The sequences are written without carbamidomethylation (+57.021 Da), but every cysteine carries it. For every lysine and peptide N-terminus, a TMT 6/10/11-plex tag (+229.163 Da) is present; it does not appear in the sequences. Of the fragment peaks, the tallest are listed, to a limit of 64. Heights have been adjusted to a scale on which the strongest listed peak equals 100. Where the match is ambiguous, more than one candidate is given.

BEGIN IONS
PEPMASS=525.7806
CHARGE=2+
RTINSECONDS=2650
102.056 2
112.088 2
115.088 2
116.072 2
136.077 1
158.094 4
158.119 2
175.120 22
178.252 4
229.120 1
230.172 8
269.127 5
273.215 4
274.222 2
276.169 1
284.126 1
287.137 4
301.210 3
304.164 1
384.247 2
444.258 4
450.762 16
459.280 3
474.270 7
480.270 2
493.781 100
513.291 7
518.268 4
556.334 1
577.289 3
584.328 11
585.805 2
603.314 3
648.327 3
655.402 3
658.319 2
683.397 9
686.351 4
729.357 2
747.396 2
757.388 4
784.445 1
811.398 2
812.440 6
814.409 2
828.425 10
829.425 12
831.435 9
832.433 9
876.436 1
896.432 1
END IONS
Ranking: {"AM[Oxidation]EAVER": "99%"}
Modifications: oxidation on M2 | Formula: C40[13C]4H76N11[15N]O15S | Monoisotopic mass: 1049.5378 Da | Precursor error: +8.4 ppm | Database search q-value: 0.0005 | Protein: 4Fe-4S ferredoxin-type domain-containing protein (Dhaf_2910, B8FYL0) | Location: 71-77 | Stretches of unproven order: none
Peak labels: {"imm E": 102.056, "imm R-NH3": 112.088, "y1-NH3": 158.094, "y1": 175.120, "intact tag": 230.172, "a1": 273.215, "y2-NH3": 287.137, "b1": 301.210, "y2": 304.164, "b2-CH4SO": 384.247, "y4": 474.270, "parent-CH4SO++": 493.781, "b3-CH4SO": 513.291, "b3": 577.289, "b4-CH4SO": 584.328, "y5": 603.314, "b4": 648.327, "b5-CH4SO": 683.397, "y6-CH4SO": 686.351, "b5": 747.396, "b6-CH4SO": 812.440, "b6": 876.436}

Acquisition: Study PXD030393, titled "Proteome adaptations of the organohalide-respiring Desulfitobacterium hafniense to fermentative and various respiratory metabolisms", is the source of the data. The specimen is from Desulfitobacterium hafniense DCB-2. Sample details: strain: DCB-2; material: cells; extract: OFF-Gel peptide fraction; fraction: 02. Digestion protease: trypsin. The peptide ions were fragmented by HCD; the mass spectrometer was Orbitrap Fusion Lumos.